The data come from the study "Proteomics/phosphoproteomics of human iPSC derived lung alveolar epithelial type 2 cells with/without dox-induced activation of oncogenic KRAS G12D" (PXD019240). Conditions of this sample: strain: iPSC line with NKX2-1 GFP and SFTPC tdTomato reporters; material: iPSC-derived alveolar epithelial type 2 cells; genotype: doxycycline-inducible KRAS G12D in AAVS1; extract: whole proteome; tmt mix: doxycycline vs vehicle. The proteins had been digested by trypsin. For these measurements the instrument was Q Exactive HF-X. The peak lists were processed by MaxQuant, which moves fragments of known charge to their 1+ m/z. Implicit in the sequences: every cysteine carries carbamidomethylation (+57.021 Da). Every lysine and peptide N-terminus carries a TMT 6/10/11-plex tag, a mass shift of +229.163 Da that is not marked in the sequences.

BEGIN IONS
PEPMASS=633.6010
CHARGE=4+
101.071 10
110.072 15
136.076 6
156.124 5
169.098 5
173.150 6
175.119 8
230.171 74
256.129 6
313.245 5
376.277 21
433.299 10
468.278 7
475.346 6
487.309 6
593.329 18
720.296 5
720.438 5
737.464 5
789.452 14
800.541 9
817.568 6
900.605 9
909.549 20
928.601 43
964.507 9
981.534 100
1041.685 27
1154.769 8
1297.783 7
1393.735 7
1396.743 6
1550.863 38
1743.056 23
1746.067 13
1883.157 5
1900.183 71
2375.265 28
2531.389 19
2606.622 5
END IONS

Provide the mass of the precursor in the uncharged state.
Subtract 1.00728 from the m/z and multiply the result by 4: 2530.375 Da.

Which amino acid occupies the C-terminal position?
K, that is, lysine.

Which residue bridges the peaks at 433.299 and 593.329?
The gap equals 160.030 and corresponds to cysteine (C) with carbamidomethylation, which has a residue mass of 160.031.

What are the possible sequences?
THLREDPFKCPVCGK - confident

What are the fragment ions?
Imm-H = 110.072, intact tag = 230.171, y_1 = 376.277, y_2 = 433.299, b_2 = 468.278, y_3 = 593.329, b_4-NH3 = 720.438, b_4 = 737.464, y_5 = 789.452, b_6-NH3 = 964.507, b_6 = 981.534, y_9 = 1550.863, precursor = 2531.389

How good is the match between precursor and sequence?
Expected m/z 633.6012; deviation -0.3 ppm.

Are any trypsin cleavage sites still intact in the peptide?
Uncut after R4 and K9; total 2.

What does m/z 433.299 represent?
The ion observed at m/z 433.299 is y_2. It represents the last 2 residues (GK), charge 1+.

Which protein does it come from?
Zinc finger protein 629 (ZNF629, Q9UEG4), residues 367 to 381.